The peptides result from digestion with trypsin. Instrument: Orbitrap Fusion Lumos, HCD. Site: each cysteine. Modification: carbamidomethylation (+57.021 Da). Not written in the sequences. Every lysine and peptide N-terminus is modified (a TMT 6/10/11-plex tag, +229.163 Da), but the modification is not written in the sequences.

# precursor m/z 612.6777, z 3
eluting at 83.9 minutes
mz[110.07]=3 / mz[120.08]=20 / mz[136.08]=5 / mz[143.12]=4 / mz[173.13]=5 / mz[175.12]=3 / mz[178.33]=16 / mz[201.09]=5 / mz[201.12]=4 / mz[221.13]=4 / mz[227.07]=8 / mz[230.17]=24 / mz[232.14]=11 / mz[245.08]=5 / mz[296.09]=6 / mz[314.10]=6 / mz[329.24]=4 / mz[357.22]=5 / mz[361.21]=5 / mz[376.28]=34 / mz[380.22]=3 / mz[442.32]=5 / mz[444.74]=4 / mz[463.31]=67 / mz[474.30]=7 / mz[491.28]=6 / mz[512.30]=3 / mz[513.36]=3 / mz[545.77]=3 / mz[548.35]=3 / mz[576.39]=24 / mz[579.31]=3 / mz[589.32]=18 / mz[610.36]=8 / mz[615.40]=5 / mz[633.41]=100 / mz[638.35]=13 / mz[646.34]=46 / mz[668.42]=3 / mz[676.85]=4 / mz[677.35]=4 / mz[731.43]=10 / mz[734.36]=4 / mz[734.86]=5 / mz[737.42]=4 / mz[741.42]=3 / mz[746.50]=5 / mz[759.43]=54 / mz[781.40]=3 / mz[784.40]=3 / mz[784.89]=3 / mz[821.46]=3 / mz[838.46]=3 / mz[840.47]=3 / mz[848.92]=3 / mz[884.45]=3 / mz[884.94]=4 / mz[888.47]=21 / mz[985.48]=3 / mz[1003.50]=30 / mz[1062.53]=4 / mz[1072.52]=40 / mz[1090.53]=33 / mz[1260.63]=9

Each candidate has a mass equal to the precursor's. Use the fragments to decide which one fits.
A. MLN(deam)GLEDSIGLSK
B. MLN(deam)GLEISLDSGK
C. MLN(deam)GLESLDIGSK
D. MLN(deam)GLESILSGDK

The answer is MLN(deam)GLEDSIGLSK, option A. Matched b and y fragment ions: 14 for A, 7 for B, 9 for C and 7 for D.

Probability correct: 0.99
Labelled peaks:
y4 633.41
y2 463.31
b5 759.43
b4 646.34
b8-H2O 1072.52
y1 376.28
b8 1090.53
b7 1003.50
intact tag 230.17
y3 576.39
b6 888.47
b3 589.32
a5 731.43
b10 1260.63
int ED-H2O 227.07
b2 474.30
y5 746.50
int SI-CO 173.13
b1 361.21
int ED 245.08
y4-H2O 615.40
int SI 201.12
a8 1062.53
b5-H2O 741.42
b7-H2O 985.48